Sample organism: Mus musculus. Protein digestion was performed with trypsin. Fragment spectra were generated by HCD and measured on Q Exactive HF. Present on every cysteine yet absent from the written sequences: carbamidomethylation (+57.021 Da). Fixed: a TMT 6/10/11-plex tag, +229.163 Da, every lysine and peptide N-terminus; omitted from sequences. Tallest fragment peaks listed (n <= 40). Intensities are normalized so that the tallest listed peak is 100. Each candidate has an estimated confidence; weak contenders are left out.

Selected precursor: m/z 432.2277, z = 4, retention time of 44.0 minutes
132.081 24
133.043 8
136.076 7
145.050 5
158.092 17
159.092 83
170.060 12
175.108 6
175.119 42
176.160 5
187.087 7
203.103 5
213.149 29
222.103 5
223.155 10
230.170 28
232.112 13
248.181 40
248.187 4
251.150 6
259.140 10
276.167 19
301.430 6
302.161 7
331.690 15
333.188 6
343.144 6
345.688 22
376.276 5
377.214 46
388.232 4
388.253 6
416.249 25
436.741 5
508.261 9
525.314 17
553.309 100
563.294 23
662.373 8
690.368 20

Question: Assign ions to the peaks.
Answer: y1 +R at 175.119; y2 +T at 276.167; y3 +T at 377.214; y4 +W at 563.294; b1 +W at 416.249; b2 +H at 553.309; b3 +H at 690.368; b3^2+ at 345.688; y1-NH3 at 158.092; y2-NH3 at 259.140; a1 at 388.253; a2 at 525.314; a3 at 662.373; int. TT-CO at 175.108; int. TT at 203.103; int. HI-CO at 223.155; int. HI at 251.150; C(cam) immonium at 133.043; W immonium at 159.092; cleaved tag at 230.170

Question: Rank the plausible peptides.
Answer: WHHICVTWTTR
Certainty: 99%

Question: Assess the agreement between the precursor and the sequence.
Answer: The computed m/z is 432.2266; the error is therefore +2.6 ppm.

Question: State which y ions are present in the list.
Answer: y1, y2, y3 and y4.